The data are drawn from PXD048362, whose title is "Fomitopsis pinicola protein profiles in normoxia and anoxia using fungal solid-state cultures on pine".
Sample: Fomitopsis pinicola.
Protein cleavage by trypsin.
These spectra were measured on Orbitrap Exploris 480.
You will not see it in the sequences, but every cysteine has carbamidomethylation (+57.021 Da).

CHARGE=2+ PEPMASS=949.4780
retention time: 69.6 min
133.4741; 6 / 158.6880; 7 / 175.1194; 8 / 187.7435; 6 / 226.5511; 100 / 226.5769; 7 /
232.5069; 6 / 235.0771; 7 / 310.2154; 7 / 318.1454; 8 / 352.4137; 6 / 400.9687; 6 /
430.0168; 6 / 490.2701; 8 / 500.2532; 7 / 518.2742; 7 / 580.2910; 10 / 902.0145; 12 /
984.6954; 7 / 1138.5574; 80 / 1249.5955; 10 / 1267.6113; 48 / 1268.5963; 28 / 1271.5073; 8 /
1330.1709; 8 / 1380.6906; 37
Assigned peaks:
1138.5574 → y9
1267.6113 → y10
1380.6906 → y11
580.2910 → y4
1249.5955 → y10-H2O
175.1194 → y1
318.1454 → b3
490.2701 → a5
518.2742 → b5
235.0771 → int(M(+15.99)S)
500.2532 → b5-H2O
Putative peptide: VAM(+15.99)SLLEPNAYINYQR (90%)
PTMs: oxidation on M3
Chemical formula: C84H132N22O26S
Error: +0.6 ppm
Explained intensity: 51%
Source protein: Aconitate hydratase, mitochondrial (FOMPIDRAFT_1051810, S8FI30)
Location: 14-29
Observed mass: 1896.941 Da
Stretches of unproven order: V1-M3, S4-L5, P8-I12, N13-Q15